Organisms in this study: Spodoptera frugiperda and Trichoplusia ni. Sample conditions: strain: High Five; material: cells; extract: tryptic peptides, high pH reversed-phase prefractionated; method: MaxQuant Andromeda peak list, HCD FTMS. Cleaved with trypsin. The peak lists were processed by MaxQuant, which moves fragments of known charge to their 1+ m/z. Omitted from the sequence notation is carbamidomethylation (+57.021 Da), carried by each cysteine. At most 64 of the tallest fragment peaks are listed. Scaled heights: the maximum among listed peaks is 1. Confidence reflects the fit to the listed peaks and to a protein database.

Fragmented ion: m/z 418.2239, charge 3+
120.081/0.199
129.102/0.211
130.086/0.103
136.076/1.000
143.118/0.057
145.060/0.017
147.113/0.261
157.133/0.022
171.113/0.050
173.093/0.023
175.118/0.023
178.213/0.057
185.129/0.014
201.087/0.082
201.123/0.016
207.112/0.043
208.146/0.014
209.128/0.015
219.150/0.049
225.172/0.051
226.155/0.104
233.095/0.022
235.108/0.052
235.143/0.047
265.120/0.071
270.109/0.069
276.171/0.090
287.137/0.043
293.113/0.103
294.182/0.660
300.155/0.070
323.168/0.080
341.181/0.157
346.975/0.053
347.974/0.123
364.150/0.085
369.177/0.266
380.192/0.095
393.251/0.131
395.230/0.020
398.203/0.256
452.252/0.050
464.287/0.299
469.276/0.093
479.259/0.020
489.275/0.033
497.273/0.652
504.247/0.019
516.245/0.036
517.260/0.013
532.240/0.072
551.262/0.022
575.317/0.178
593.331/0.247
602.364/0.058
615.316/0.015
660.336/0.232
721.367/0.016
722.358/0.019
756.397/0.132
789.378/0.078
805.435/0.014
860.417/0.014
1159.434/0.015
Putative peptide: KPN[Deamidated]GVYEAVFK
Confidence: firm
Modified residues: deamidation on N3 | Calculated mass: 1251.6499 Da | Backbone bonds with an ion: 9 of 10 | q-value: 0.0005 | From protein: Dolichyl-diphosphooligosaccharide--protein glycosyltransferase 48 kDa subunit (LOC113504454, A0A7E5WQV8) | Protein's organism: Trichoplusia ni | Precursor neutral mass: 1251.650 Da | Order taken from the database: K1-P2
Peak assignments: imm Y = 136.076; y2 = 294.182; b5 = 497.273; y4 = 464.287; int. PN[Deamidated]GV = 369.177; y1 = 147.113; b4 = 398.203; y5 = 593.331; b6 = 660.336; y1-H2O = 129.102; imm F = 120.081; y5-H2O = 575.317; b3 = 341.181; y6 = 756.397; y3 = 393.251; b2 = 226.155; int. YE = 293.113; y1-NH3 = 130.086; b4-H2O = 380.192; a5 = 469.276; y2-H2O = 276.171; int. YEA = 364.150; int. EA = 201.087; b3-H2O = 323.168; b7 = 789.378; int. PN[Deamidated]GVY = 532.240; int. YE-CO = 265.120; int. EAV = 300.155; int. PN[Deamidated]G = 270.109; int. AV-CO = 143.118; int. AV = 171.113; int. EA-CO = 173.093; b5-H2O = 479.259; b2-NH3 = 209.128; b8 = 860.417; b2-H2O = 208.146